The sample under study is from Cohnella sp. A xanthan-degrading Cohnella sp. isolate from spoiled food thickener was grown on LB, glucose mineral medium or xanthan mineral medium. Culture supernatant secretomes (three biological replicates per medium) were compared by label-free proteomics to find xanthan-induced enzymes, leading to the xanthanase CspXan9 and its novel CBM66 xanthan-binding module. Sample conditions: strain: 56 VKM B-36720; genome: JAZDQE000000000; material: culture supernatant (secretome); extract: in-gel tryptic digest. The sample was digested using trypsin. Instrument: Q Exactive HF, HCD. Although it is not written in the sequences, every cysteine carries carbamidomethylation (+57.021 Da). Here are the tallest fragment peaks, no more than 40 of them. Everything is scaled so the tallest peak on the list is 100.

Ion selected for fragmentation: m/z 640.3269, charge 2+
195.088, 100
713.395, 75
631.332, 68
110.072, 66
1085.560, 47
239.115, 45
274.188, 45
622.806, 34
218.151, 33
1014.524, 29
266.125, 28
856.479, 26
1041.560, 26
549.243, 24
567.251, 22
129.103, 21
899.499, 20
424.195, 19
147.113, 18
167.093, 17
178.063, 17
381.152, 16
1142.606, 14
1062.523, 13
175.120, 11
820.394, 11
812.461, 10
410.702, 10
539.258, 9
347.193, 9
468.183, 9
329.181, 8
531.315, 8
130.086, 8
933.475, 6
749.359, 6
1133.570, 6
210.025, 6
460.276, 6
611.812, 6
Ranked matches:
  GHADSVPVQDVR [0.99]
Calculated monoisotopic mass: 1278.6317 Da; Error: +5.9 ppm; Share of listed intensity explained: 56%; Bonds covered: 8 of 11; Protein: ATP synthase subunit alpha (atpA, A0ABT6TVB1); Protein positions: 443-454
Peaks accounted for:
195.088, 100 <b2>
713.395, 75 <y6>
631.332, 68 <n/a>
110.072, 66 <Imm-H>
1085.560, 47 <y10>
239.115, 45 <n/a>
274.188, 45 <y2>
622.806, 34 <n/a>
218.151, 33 <n/a>
1014.524, 29 <y9>
266.125, 28 <b3>
856.479, 26 <n/a>
1041.560, 26 <n/a>
549.243, 24 <b6-18>
567.251, 22 <b6>
129.103, 21 <n/a>
899.499, 20 <y8>
424.195, 19 <n/a>
147.113, 18 <n/a>
167.093, 17 <a2>
178.063, 17 <n/a>
381.152, 16 <b4>
1142.606, 14 <n/a>
1062.523, 13 <n/a>
175.120, 11 <y1>
820.394, 11 <n/a>
812.461, 10 <y7>
410.702, 10 <n/a>
539.258, 9 <a6>
347.193, 9 <n/a>
468.183, 9 <b5>
329.181, 8 <n/a>
531.315, 8 <n/a>
130.086, 8 <n/a>
933.475, 6 <n/a>
749.359, 6 <n/a>
1133.570, 6 <n/a>
210.025, 6 <n/a>
460.276, 6 <n/a>
611.812, 6 <y11^2+>